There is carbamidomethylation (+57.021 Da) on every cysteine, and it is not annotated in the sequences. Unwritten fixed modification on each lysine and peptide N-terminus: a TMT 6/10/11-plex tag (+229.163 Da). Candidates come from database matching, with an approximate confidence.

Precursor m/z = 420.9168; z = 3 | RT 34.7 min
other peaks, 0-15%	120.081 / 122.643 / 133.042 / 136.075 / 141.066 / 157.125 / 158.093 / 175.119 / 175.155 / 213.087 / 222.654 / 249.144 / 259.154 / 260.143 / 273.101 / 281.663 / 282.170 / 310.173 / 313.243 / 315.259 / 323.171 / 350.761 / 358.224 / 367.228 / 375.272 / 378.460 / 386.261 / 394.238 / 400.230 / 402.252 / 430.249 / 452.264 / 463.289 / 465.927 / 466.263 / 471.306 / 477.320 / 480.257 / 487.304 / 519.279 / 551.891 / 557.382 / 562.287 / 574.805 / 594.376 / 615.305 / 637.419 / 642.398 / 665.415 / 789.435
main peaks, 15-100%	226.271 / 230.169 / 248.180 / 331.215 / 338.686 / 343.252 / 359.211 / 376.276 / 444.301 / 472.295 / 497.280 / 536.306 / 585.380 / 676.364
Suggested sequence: EILGT[Dehydrated]CK
Assignment confidence: 90%
Next best: n/a
PTMs: dehydration on T5
Mass error: -2.2 ppm
Bonds covered: 6 of 6
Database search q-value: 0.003
Order not fixed by the main ion series: none
Fragment assignments:
imm C(cam): 133.042
internal GT[Dehydrated]: 141.066
intact tag: 230.169
y2-NH3++: 260.143
y3++: 310.173
a1+: 331.215
y4++: 338.686
b1+: 359.211
y1+: 376.276
a2+: 444.301
b2+: 472.295
y2-NH3+: 519.279
y2+: 536.306
a3+: 557.382
b3+: 585.380
b4+: 642.398
y4+: 676.364
y5+: 789.435

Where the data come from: The sample is from Homo sapiens. Sample details: strain: SaOS-2; material: osteosarcoma cells; tmt mix: MST4 overexpression and empty vector control, three replicates each. Peptides were produced with trypsin as the protease. Which instrument and fragmentation? Orbitrap Fusion and HCD.